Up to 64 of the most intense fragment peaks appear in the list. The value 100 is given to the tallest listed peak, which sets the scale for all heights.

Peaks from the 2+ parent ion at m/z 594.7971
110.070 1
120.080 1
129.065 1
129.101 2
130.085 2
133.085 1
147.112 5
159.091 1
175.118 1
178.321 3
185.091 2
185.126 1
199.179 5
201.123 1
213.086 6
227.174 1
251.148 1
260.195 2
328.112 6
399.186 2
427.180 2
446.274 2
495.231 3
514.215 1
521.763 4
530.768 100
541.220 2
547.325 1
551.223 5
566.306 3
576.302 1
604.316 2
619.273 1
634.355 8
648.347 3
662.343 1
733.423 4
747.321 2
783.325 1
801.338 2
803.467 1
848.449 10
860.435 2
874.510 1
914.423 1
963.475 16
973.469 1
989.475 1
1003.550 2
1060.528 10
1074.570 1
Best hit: GAPDDVSTWIK
Probability correct: 0.99
Monoisotopic mass: 1187.5823 Da | Precursor mass error: -2.2 ppm | Matched intensity: 77% | Bond coverage: 9 of 10 | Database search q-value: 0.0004 | Residues whose order the peaks leave open: G1-A2
Ions assigned:
110.070 1 none
120.080 1 none
129.065 1 b2
129.101 2 y1-H2O
130.085 2 y1-NH3
133.085 1 none
147.112 5 y1
159.091 1 W immonium
175.118 1 none
178.321 3 none
185.091 2 PD-CO internal
185.126 1 none
199.179 5 none
201.123 1 none
213.086 6 PD internal
227.174 1 none
251.148 1 none
260.195 2 y2
328.112 6 PDD internal
399.186 2 none
427.180 2 PDDV internal
446.274 2 y3
495.231 3 none
514.215 1 PDDVS internal
521.763 4 y9-H2O++
530.768 100 y9++
541.220 2 none
547.325 1 y4
551.223 5 none
566.306 3 none
576.302 1 none
604.316 2 none
619.273 1 none
634.355 8 y5
648.347 3 none
662.343 1 none
733.423 4 y6
747.321 2 none
783.325 1 none
801.338 2 none
803.467 1 none
848.449 10 y7
860.435 2 none
874.510 1 none
914.423 1 none
963.475 16 y8
973.469 1 none
989.475 1 none
1003.550 2 none
1060.528 10 y9
1074.570 1 none

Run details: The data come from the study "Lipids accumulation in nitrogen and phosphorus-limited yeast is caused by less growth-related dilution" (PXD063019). The study's record names Yarrowia lipolytica and Rhodotorula toruloides. Sample details: strain: IFO0880; material: cells; method: label-free data-dependent acquisition, Orbitrap Fusion Lumos. Cleavage enzyme: trypsin. MS/MS fragmentation: HCD.